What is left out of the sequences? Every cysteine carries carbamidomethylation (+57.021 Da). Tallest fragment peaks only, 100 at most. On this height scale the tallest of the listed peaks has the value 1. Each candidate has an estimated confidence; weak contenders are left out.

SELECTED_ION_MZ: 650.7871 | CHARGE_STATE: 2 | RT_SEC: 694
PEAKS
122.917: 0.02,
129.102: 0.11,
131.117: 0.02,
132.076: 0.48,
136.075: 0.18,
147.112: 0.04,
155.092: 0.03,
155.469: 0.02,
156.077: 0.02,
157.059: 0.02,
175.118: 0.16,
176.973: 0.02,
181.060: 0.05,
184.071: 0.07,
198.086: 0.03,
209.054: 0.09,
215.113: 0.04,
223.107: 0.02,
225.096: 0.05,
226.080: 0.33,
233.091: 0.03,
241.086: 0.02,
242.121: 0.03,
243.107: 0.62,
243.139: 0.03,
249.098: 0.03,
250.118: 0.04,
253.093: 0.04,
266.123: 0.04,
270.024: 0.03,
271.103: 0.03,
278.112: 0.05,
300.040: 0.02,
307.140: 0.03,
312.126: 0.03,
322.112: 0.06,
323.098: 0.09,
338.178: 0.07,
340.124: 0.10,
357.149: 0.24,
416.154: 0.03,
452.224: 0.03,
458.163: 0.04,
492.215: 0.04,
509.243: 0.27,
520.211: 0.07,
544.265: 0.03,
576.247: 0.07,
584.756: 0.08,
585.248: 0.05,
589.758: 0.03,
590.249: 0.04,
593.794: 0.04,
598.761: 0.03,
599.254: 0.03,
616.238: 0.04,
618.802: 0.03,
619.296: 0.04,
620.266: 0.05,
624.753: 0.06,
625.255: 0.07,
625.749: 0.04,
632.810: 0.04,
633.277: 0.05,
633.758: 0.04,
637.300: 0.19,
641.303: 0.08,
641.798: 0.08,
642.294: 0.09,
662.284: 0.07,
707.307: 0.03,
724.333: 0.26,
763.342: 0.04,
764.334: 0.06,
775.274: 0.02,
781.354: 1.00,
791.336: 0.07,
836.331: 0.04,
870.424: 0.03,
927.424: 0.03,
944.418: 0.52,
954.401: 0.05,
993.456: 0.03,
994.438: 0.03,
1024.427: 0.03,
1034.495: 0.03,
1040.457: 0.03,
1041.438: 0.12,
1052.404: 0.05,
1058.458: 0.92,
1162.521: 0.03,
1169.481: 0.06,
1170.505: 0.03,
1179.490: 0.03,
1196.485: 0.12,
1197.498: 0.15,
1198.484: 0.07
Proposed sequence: NQNYGSQGNYR
Confidence: confident, 99%
Other candidates: -
Monoisotopic mass: 1299.5592 Da | Precursor error: +0.3 ppm | Bonds covered: 9 of 10 | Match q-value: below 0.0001 | Order taken from the database: N1-Q2
Peak identities: 136.075 imm(Y), 175.118 y1, 215.113 a2, 225.096 b2-H2O, 226.080 b2-NH3, 243.107 b2, 250.118 int NY-CO, 278.112 int NY, 338.178 y2, 340.124 b3-NH3, 357.149 b3, 452.224 y3, 492.215 y4-NH3, 509.243 y4, 520.211 b4, 584.756 y10-H2O^2, 585.248 y10-NH3^2, 637.300 y5, 707.307 y6-NH3, 724.333 y6, 763.342 y7-H2O, 764.334 y7-NH3, 781.354 y7, 944.418 y8, 1040.457 y9-H2O, 1041.438 y9-NH3, 1058.458 y9, 1169.481 y10-NH3

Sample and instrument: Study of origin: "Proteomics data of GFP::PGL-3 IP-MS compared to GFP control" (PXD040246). This sample is of Caenorhabditis elegans origin. Conditions of this sample: material: embryos; treatment: heat stress (26 °C); extract: GFP-Trap immunoprecipitation. enzyme=trypsin. Acquired on Orbitrap Exploris 480 with HCD.